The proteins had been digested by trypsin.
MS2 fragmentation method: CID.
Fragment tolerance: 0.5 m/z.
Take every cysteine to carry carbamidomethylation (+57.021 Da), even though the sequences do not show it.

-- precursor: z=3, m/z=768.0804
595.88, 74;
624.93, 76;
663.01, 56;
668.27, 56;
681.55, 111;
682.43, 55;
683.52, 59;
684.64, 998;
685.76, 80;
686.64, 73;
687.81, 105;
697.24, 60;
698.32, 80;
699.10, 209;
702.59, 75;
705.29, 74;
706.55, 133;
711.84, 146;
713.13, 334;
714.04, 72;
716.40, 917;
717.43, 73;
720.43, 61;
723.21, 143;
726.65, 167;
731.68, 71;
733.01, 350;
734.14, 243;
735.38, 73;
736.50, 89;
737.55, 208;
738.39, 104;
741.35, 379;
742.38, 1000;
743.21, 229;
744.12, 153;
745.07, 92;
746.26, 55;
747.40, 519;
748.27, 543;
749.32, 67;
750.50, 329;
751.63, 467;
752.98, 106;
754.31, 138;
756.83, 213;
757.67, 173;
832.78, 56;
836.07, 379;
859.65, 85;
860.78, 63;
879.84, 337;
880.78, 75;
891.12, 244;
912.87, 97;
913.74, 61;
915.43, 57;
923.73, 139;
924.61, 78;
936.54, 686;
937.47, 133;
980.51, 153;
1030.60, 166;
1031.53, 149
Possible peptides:
- NQTLQNEILGHAPRVEDVLR (confidence 0.90)
Modified residues: none
Molecular formula: C98H164N32O32
Matched intensity: 4%
Backbone bonds with an ion: 4 of 19
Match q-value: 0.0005
Precursor neutral mass: 2301.219 Da
Fragment ions: {"681.55": "y12(2+)", "859.65": "y15(2+)", "923.73": "y16(2+)", "1030.60": "y18(2+)"}